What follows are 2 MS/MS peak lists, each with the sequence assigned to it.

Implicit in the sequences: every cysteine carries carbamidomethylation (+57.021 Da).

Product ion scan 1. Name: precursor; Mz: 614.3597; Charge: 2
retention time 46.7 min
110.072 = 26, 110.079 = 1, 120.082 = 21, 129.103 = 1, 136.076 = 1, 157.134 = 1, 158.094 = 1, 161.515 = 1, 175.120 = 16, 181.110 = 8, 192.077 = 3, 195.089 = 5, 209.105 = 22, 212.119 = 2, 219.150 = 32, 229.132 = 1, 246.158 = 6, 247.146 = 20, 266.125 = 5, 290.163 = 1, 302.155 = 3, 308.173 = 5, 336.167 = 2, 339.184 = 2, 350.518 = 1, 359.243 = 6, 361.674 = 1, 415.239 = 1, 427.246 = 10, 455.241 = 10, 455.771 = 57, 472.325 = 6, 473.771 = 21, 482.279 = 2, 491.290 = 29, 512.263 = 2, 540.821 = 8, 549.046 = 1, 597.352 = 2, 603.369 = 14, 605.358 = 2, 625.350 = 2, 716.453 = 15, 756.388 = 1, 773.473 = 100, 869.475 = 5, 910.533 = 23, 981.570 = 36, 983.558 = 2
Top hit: FVAHGLMILAR (99%)
Backbone bonds with an ion: 10 of 10 | Protein: DNA topoisomerase 3-alpha (TOP3A, Q13472) | Protein positions: 465-475 | Taxon: Homo sapiens | Observed mass: 1226.705 Da
Interpreted peaks:
m/z 110.072: H immonium
m/z 120.082: F immonium
m/z 158.094: y1-NH3
m/z 175.120: y1
m/z 181.110: AH-CO internal
m/z 195.089: HG internal
m/z 209.105: AH internal
m/z 219.150: a2
m/z 229.132: b2-H2O
m/z 246.158: y2
m/z 247.146: b2
m/z 266.125: AHG internal
m/z 302.155: GLM internal
m/z 308.173: VAH internal
m/z 359.243: y3
m/z 415.239: GLMI internal
m/z 427.246: a4
m/z 455.241: b4
m/z 455.771: y8²⁺
m/z 472.325: y4
m/z 491.290: y9²⁺
m/z 512.263: b5
m/z 540.821: y10²⁺
m/z 597.352: a6
m/z 603.369: y5
m/z 605.358: precursor-H2O²⁺
m/z 625.350: b6
m/z 716.453: y6
m/z 756.388: b7
m/z 773.473: y7
m/z 869.475: b8
m/z 910.533: y8
m/z 981.570: y9

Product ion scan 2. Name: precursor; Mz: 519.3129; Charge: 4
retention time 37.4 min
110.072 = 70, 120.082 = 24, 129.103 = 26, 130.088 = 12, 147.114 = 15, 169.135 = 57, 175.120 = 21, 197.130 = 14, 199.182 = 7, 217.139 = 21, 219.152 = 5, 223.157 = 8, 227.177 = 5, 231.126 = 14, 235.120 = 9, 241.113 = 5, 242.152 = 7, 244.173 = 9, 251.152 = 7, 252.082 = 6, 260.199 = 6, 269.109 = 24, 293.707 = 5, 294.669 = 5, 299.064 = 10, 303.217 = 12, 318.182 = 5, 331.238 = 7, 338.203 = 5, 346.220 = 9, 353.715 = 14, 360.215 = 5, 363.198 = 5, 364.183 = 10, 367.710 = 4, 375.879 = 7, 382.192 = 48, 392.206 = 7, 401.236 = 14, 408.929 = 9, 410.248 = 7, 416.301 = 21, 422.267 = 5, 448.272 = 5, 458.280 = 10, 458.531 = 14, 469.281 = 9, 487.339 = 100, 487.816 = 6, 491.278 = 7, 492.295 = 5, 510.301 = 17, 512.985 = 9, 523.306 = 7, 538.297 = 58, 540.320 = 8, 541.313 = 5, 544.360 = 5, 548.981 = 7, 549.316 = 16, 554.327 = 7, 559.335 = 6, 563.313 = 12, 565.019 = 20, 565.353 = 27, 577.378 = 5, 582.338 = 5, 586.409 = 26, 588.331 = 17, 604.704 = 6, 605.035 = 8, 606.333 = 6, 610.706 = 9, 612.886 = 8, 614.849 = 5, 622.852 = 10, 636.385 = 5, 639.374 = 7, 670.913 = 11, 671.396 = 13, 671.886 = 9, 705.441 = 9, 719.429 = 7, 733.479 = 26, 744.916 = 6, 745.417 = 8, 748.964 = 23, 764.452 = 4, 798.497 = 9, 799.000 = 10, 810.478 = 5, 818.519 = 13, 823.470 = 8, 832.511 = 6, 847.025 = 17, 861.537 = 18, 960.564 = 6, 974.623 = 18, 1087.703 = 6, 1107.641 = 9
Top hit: IMHPVSGKHILQFVAIKR (99%)
Backbone bonds with an ion: 15 of 17 | Protein: ADP-ribose pyrophosphatase, mitochondrial (NUDT9, Q9BW91) | Protein positions: 187-204 | Taxon: Homo sapiens | Observed mass: 2073.222 Da
Interpreted peaks:
m/z 110.072: H immonium
m/z 120.082: F immonium
m/z 169.135: PV-CO internal
m/z 175.120: y1
m/z 197.130: PV internal
m/z 199.182: IL-CO internal
m/z 217.139: a2
m/z 223.157: HI-CO internal
m/z 227.177: IL internal
m/z 235.120: HP internal
m/z 241.113: MH-CO internal
m/z 242.152: LQ internal
m/z 244.173: y4²⁺
m/z 251.152: HI internal
m/z 269.109: MH internal
m/z 293.707: y5²⁺
m/z 303.217: y2
m/z 318.182: FVA internal
m/z 364.183: b3-H2O
m/z 382.192: b3
m/z 408.929: y10³⁺
m/z 416.301: y3
m/z 458.280: y16⁴⁺
m/z 458.531: y16⁴⁺ isotope
m/z 469.281: PVSGK internal
m/z 487.339: y4
m/z 487.816: y8²⁺
m/z 492.295: HILQ internal
m/z 544.360: y9²⁺
m/z 565.019: y15³⁺
m/z 565.353: y15³⁺ isotope
m/z 586.409: y5
m/z 610.706: y16³⁺
m/z 612.886: y10²⁺
m/z 705.441: y12²⁺
m/z 733.479: y6
m/z 744.916: b13²⁺
m/z 745.417: b13²⁺ isotope
m/z 748.964: y13²⁺
m/z 798.497: y14²⁺
m/z 799.000: y14²⁺ isotope
m/z 847.025: y15²⁺
m/z 861.537: y7
m/z 974.623: y8
m/z 1087.703: y9

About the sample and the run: The sample was sourced from Homo sapiens. For digestion, trypsin was used. Fragmentation: HCD.